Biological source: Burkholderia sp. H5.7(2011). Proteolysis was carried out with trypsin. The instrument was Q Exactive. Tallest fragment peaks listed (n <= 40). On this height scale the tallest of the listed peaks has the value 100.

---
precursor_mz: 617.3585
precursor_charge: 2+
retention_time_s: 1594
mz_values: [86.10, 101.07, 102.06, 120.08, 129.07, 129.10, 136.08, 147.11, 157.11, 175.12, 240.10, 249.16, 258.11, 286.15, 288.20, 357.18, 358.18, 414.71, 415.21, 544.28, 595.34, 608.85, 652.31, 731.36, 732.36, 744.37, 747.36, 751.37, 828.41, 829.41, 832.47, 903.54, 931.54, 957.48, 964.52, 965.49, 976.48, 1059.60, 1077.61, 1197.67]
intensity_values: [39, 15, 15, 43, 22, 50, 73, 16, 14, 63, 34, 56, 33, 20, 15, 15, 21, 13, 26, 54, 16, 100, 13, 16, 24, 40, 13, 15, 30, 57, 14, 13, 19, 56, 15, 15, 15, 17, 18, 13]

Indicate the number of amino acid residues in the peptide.
10 residues long.

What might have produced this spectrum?
RLITQYGVQR
Chance of being right: 99%
Other candidates: none

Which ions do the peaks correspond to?
86.10 → immonium L/I
101.07 → immonium Q
136.08 → immonium Y
157.11 → y1-H2O
175.12 → y1
286.15 → y2-NH3
608.85 → precursor-NH3^2
832.47 → b7
903.54 → a8
931.54 → b8
964.52 → y8
1059.60 → b9
1077.61 → y9

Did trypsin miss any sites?
missed=1; after R1.

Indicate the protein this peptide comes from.
Replication initiation protein (CO711_20555, A0ABM6NY31, Burkholderia cepacia), residues 283 to 292; number of other genes with the same peptide: 4.